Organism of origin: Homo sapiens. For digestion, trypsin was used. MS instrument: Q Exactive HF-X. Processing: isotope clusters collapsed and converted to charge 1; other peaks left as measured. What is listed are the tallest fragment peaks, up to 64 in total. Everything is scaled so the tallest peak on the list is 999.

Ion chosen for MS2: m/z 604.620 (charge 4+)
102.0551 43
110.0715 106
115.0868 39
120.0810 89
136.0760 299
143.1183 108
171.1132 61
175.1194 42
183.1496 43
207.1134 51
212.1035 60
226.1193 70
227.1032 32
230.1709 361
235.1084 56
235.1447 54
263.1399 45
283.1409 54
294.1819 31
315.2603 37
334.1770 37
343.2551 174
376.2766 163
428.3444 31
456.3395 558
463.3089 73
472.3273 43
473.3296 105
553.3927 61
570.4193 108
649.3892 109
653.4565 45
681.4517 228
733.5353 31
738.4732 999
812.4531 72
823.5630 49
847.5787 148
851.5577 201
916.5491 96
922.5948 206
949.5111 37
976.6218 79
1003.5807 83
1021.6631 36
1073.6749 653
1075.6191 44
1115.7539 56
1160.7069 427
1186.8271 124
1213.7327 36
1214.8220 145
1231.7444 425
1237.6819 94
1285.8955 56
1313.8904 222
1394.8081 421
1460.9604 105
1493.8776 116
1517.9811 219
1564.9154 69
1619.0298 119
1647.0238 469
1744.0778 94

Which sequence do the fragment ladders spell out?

Neutral precursor mass: 2414.451 Da, from m/z 604.620 at charge 4+.

From a start of water plus a proton (19.018), the y ions read from the C-terminal end:
y1 376.2766: +357.2588 = K(+229.16)
y2 733.5353: +357.2587 = K(+229.16)
y3 847.5787: +114.0434 = N
y4 976.6218: +129.0431 = E
y5 1073.6749: +97.0531 = P
y6 1160.7069: +87.0320 = S
y7 1231.7444: +71.0375 = A
y8 1394.8081: +163.0637 = Y
y9 1493.8776: +99.0695 = V
y10 1564.9154: +71.0378 = A
Delta mass, final y ion to intact peptide (MH+): 850.54 = an open gap

b fragments, read from the N-terminus, starting with one proton (1.007):
b1 343.2551: +342.2478 = L/I with the terminal +229.16
b2 456.3395: +113.0844 = L/I
b3 553.3927: +97.0532 = P
b4 681.4517: +128.0590 = Q
b5 738.4732: +57.0215 = G
b6 851.5577: +113.0845 = L/I
b7 922.5948: +71.0371 = A
b8 1021.6631: +99.0683 = V

(+229.16)-LLPQGLAVYASPENK(+229.16)K(+229.16), calculated mass 2414.451 Da, is the peptide that was matched. The masses do not tell L from I, so that choice is not read from the ladders.

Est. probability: 0.99
Peak labels:
ion	m/z
imm. E	102.0551
imm. Y	136.0760
int(GL-CO)	143.1183
int(GL)	171.1132
int(YA-CO)	207.1134
int(PQ)	226.1193
int(PE)	227.1032
intact tag	230.1709
int(YA)	235.1084
int(VY-CO)	235.1447
int(VY)	263.1399
int(PQG)	283.1409
a1+	315.2603
int(AVY)	334.1770
b1+	343.2551
y1+	376.2766
a2+	428.3444
b2+	456.3395
b3+	553.3927
a4+	653.4565
b4+	681.4517
y2+	733.5353
b5+	738.4732
a6+	823.5630
y3+	847.5787
b6+	851.5577
b7+	922.5948
y4+	976.6218
b8+	1021.6631
y5+	1073.6749
y6+	1160.7069
y7-H2O+	1213.7327
y7+	1231.7444
y8+	1394.8081
y9+	1493.8776
y10+	1564.9154